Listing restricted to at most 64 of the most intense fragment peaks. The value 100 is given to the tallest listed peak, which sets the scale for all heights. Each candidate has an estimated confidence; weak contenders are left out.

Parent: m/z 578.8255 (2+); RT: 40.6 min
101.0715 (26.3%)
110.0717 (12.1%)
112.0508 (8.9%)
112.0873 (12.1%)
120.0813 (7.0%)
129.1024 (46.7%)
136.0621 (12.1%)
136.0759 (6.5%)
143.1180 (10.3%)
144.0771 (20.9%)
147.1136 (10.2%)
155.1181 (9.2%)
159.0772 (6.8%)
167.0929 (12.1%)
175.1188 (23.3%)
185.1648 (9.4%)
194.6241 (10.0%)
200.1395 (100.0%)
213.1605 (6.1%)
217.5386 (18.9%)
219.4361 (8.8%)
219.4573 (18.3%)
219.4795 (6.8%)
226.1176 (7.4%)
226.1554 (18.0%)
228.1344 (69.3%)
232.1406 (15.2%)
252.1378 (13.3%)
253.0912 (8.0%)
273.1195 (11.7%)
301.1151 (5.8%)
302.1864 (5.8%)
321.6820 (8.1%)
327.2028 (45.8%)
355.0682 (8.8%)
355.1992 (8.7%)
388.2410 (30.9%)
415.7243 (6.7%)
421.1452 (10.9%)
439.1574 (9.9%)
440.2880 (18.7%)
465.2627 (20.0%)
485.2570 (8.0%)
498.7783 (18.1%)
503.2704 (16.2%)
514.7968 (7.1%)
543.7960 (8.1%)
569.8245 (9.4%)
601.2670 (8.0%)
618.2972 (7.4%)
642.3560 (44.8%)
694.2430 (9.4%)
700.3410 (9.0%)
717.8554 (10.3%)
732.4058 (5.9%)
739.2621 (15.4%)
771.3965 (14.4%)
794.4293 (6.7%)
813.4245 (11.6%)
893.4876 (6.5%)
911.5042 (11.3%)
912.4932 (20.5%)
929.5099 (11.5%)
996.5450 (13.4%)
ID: [Carbamidomethyl]-AVVIVDDRGR, 90%
Molecular formula: C48H85N17O16
Monoisotopic mass: 1155.6360 Da
Precursor error: +0.4 ppm
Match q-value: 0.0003
Measured neutral mass: 1155.636 Da
Order not shown by the fragments: none
Assigned peaks:
- 101.07: a1
- 112.09: imm(R-17)
- 175.12: y1
- 185.16: internal-VI-28
- 200.14: a2
- 213.16: internal-VI
- 228.13: b2
- 232.14: y2
- 327.20: b3
- 388.24: y3
- 415.72: y7(2+)
- 440.29: b4
- 465.26: y8(2+)
- 485.26: y4-18
- 503.27: y4
- 514.80: y9(2+)
- 569.82: prec-18(2+)
- 601.27: y5-17
- 618.30: y5
- 700.34: y6-17
- 813.42: y7-17
- 911.50: y8-18
- 912.49: y8-17
- 929.51: y8

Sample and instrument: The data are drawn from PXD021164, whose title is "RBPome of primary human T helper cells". Organism of origin: Homo sapiens. Recorded for this sample: material: CD4+ T helper cells (TH0 culture); treatment: UV crosslinking; extract: oligo-dT RNA interactome capture eluate, RNase treated. Protein digestion was performed with trypsin. Fragment spectra were generated by HCD and measured on Q Exactive HF.